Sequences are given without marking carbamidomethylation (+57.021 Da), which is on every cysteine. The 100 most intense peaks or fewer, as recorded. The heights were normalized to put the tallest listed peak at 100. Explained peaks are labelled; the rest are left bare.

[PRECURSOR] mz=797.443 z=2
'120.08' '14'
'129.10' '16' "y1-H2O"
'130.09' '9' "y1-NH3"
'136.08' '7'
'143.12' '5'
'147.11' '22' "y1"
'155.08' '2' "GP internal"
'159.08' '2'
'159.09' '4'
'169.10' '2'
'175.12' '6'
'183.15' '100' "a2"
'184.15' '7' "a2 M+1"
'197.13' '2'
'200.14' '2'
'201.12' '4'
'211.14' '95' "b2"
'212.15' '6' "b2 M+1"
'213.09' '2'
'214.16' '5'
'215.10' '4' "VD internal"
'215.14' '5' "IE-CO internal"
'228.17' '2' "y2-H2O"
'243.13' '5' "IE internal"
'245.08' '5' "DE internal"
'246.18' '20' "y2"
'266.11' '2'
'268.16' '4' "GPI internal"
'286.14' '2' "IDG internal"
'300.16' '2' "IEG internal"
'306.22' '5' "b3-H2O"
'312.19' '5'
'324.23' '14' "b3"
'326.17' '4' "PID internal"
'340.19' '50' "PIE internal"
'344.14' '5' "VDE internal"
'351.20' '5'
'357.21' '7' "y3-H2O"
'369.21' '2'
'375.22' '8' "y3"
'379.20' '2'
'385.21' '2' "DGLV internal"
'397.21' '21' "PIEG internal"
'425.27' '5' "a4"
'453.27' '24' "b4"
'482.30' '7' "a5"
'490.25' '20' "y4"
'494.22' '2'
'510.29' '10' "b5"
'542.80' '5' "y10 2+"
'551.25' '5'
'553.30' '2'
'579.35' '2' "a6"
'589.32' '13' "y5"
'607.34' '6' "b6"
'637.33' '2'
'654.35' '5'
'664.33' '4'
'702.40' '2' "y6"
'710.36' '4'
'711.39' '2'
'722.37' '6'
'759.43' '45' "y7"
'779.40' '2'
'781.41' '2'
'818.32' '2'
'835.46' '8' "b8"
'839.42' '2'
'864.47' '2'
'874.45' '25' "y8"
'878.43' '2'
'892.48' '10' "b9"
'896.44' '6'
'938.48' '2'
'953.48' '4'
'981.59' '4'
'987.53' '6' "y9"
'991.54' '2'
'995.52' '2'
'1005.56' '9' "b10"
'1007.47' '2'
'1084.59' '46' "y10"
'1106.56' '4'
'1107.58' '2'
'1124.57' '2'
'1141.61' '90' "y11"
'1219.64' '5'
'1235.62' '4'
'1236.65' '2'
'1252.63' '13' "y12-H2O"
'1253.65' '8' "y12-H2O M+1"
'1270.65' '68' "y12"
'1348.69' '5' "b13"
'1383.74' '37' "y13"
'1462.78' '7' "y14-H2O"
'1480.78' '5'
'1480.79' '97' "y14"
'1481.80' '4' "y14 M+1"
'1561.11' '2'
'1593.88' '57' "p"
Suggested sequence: IPIEGPIDGLVDEVK
Confidence: 0.99
Close rivals: none found
Calculated mass: 1592.8661 Da
Explained intensity: 87%
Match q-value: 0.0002
Source protein: CMP/dCMP-type deaminase domain-containing protein (BJF96_g6986, A0A2J8FAU8)
Residues: 142-156
Order not fixed by the main ion series: none

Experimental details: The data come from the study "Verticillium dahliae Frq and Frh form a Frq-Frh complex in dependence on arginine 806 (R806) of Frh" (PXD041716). The sample was taken from Verticillium dahliae JR2. Sample conditions: strain: JR2; material: mycelium; medium: simulated xylem medium; time: 2 days; extract: GFP pull-down eluate. Digest: trypsin. The mass spectrometer used for acquisition was Q Exactive HF. Where isotope peaks gave a fragment's charge, it was converted to its singly charged m/z.